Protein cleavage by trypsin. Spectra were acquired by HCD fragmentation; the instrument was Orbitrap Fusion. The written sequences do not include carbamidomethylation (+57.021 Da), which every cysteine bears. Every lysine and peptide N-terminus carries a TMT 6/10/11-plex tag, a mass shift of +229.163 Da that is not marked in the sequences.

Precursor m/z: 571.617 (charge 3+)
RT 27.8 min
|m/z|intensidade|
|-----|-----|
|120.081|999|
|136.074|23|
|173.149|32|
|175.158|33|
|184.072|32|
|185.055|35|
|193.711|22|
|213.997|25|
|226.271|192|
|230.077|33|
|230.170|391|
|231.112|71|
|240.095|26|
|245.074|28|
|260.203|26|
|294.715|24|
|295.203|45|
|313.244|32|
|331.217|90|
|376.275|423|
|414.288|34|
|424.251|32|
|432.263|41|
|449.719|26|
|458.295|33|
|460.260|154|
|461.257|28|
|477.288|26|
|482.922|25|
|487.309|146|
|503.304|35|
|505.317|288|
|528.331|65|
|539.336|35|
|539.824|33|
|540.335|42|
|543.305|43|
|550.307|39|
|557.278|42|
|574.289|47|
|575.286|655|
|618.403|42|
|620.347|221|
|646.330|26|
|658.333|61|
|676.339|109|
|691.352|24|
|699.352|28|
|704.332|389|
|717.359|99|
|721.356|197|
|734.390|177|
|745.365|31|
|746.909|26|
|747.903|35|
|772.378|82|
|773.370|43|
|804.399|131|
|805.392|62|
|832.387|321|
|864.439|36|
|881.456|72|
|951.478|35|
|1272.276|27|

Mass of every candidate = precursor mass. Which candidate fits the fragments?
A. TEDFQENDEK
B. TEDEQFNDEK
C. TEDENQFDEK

The answer is B.

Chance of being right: 99%
Fragment assignments: imm F (120.081), internal-ND (230.077), whole tag (230.170), internal-ED (245.074), b(1)+ (331.217), y(1)+ (376.275), a(2)+ (432.263), b(2)+ (460.260), y(2)-H2O+ (487.309), y(2)+ (505.317), b(3)-H2O+ (557.278), b(3)+ (575.286), y(3)+ (620.347), a(4)+ (676.339), b(4)+ (704.332), y(4)-NH3+ (717.359), y(4)+ (734.390), b(5)+ (832.387), y(5)+ (881.456)